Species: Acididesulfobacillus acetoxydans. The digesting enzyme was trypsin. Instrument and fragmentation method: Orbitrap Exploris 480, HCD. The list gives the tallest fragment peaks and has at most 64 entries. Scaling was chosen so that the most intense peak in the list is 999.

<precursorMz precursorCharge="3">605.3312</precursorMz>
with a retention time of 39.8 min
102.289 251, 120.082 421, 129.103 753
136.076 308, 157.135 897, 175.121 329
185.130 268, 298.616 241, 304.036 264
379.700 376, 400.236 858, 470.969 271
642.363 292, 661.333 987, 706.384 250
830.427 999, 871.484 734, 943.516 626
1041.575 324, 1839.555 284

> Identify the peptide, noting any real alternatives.
ERFDIPIIGMIEPGAR - confident, 99%

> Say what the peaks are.
- y8, 830.43
- b5, 661.33
- y4, 400.24
- b7, 871.48
- y9, 943.52
- imm F, 120.08
- b6++, 379.70
- y1, 175.12
- b9, 1041.58
- y6, 642.36